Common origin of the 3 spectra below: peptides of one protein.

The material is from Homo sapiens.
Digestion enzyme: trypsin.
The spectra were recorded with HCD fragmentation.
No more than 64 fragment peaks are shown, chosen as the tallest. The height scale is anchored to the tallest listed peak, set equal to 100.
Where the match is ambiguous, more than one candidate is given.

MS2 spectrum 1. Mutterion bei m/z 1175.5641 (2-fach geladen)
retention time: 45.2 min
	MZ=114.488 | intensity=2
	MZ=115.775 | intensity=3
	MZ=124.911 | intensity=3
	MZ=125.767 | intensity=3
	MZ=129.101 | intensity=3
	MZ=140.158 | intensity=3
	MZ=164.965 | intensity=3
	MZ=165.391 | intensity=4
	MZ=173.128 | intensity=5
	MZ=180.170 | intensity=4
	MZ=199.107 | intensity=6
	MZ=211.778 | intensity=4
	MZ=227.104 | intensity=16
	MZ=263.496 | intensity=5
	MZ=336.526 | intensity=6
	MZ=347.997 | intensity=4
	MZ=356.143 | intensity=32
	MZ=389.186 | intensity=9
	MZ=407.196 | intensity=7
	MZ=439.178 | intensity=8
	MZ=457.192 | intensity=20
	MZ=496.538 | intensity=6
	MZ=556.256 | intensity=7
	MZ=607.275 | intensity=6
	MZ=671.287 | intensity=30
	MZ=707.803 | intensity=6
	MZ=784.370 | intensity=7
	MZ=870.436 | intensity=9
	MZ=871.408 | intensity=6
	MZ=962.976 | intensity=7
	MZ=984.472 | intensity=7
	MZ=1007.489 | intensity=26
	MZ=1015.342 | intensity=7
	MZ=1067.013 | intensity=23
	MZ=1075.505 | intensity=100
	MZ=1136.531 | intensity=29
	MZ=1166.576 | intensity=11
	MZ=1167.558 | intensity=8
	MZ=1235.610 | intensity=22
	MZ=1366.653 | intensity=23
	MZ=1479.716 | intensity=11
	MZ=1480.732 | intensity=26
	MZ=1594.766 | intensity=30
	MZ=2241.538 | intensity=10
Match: SLPEETVDLMVEHTSFKEMK - 99%
Annotated peaks: [(407.196, "y3 +EMK"), (870.436, "y7"), (1007.489, "y8 +H"), (1136.531, "y9 +E"), (1235.610, "y10 +V"), (1366.653, "y11 +M"), (1479.716, "y12 +L"), (1594.766, "y13 +D"), (1075.505, "y18^2"), (556.256, "b5"), (871.408, "b8 +TVD"), (984.472, "b9 +L"), (129.101, "y1-18"), (389.186, "y3-18"), (1067.013, "y18-17^2"), (173.128, "a2"), (1166.576, "prec-18^2"), (356.143, "internal PEE"), (457.192, "internal PEET"), (671.287, "internal PEETVD")]

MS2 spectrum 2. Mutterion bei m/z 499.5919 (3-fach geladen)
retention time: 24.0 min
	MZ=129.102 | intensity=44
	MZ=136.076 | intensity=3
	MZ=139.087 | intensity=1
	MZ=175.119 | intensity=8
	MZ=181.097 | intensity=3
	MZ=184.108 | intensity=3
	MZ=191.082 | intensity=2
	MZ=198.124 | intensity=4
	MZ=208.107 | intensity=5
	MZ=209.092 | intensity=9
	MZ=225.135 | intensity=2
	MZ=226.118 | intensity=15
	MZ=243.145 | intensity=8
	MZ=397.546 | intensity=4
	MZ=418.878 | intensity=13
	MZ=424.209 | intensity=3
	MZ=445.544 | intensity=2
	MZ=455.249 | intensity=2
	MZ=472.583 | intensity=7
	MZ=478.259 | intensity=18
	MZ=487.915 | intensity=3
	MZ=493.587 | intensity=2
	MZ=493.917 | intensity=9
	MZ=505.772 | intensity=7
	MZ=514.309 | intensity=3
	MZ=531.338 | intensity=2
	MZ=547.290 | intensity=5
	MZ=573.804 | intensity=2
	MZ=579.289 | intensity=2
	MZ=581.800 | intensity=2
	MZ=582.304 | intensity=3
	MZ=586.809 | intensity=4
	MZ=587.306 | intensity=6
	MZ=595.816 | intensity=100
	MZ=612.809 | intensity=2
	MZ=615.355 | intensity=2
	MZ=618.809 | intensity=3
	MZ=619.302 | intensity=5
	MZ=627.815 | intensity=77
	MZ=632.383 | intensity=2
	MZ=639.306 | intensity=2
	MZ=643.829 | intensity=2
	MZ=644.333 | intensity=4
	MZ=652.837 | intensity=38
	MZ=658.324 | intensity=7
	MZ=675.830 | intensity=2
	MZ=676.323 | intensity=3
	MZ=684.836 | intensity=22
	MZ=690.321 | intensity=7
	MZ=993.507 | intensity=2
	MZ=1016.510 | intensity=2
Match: KNPM(+15.99)TNYTTVRR - 99%
Annotated peaks: [(175.119, "y1 +R"), (531.338, "y4 +TVR"), (632.383, "y5 +T"), (455.249, "y7^2 +NY"), (505.772, "y8^2 +T"), (579.289, "y9^2 +M(+15.99)"), (627.815, "y10^2 +P"), (418.878, "y10^3"), (684.836, "y11^2 +N"), (243.145, "b2 +KN"), (514.309, "y4-17"), (615.355, "y5-17"), (993.507, "y8-17"), (547.290, "y9-64^2"), (595.816, "y10-64^2"), (618.809, "y10-18^2"), (619.302, "y10-17^2"), (652.837, "y11-64^2"), (675.830, "y11-18^2"), (676.323, "y11-17^2"), (225.135, "b2-18"), (226.118, "b2-17"), (478.259, "prec-64^3"), (493.587, "prec-18^3"), (493.917, "prec-17^3"), (136.076, "imm(Y)")]

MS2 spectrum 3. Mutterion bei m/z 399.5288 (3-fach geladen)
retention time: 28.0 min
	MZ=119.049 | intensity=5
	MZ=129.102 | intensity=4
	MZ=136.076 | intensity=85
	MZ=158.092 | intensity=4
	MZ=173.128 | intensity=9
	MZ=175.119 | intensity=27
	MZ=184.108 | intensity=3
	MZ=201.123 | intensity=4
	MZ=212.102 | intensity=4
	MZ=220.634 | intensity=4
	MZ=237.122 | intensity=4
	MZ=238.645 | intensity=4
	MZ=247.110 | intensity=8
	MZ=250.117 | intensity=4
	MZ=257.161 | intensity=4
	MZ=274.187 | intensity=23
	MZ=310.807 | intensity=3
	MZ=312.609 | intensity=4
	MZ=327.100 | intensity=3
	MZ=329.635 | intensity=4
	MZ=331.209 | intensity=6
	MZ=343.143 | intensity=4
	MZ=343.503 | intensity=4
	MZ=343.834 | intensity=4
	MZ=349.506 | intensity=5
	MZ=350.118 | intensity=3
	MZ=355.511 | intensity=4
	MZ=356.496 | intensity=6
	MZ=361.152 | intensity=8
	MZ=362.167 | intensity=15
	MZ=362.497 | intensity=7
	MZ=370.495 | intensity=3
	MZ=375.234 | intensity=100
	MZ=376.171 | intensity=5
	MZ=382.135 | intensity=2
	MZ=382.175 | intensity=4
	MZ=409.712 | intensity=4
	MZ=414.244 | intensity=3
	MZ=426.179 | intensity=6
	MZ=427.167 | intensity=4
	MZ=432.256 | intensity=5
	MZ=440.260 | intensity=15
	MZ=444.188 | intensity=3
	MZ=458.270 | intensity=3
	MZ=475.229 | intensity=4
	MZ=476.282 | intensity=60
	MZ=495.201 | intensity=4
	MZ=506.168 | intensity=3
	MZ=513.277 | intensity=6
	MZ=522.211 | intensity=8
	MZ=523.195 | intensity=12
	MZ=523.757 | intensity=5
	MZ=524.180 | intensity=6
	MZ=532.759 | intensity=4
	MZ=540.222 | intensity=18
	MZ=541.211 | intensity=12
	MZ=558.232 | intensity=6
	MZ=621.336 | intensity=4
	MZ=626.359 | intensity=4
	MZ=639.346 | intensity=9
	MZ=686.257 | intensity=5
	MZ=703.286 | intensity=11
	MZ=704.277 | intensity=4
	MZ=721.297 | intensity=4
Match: NPMTNYTTVR - 99%
Annotated peaks: [(175.119, "y1 +R"), (274.187, "y2 +V"), (375.234, "y3 +T"), (476.282, "y4 +T"), (238.645, "y4^2"), (639.346, "y5 +Y"), (212.102, "b2 +NP"), (343.143, "b3 +M"), (444.188, "b4 +T"), (558.232, "b5 +N"), (721.297, "b6 +Y"), (158.092, "y1-17"), (257.161, "y2-17"), (458.270, "y4-18"), (621.336, "y5-18"), (532.759, "y9-18^2"), (426.179, "b4-18"), (427.167, "b4-17"), (540.222, "b5-18"), (541.211, "b5-17"), (703.286, "b6-18"), (184.108, "a2"), (173.128, "internal TV-28"), (201.123, "internal TV"), (136.076, "imm(Y)")]

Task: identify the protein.
Sulfotransferase 1A2 (SULT1A2, P50226).

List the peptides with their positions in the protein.
SLPEETVDLMVEHTSFKEMK (214-233), KNPMTNYTTVRR (234-245), NPMTNYTTVR (235-244).

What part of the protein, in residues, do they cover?
Residues covered: 32; residues in the protein: 295; coverage: 11%.